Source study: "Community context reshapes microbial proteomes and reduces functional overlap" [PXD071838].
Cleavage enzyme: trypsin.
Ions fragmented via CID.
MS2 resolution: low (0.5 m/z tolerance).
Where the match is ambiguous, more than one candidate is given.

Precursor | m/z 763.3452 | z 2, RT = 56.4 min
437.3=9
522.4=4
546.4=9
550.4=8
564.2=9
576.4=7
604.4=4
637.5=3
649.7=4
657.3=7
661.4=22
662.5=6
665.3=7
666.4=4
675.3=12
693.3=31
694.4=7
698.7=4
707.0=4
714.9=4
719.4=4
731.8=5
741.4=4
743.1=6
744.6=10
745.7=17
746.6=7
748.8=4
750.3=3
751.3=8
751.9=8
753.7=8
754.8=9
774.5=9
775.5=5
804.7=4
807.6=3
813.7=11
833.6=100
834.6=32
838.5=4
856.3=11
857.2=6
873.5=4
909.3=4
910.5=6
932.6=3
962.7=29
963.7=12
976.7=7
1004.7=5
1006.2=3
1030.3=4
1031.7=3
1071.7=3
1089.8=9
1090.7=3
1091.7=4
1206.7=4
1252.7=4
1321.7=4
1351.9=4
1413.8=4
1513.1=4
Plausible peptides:
1) GFDDEEPADLYVR, secure
Chemical formula: C67H96N16O25 | Explained intensity: 56% | Cleavages seen: 8 of 12 | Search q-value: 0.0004 | From protein: DNA polymerase III PolC-type (polC, A0A1M6CCU0) | Position in protein: 884-896 | Neutral mass: 1524.676 Da
Matched peaks: 437.3 y3, 546.4 b5-18 or y9^2, 550.4 y4, 564.2 b5, 661.4 y11^2, 675.3 b6-18, 693.3 b6, 694.4 b6 iso1, 754.8 parent-18^2, 833.6 y7, 834.6 y7 iso1, 962.7 y8, 963.7 y8 iso1, 1089.8 b10, 1090.7 b10 iso1, 1091.7 y9, 1206.7 y10, 1252.7 b11, 1321.7 y11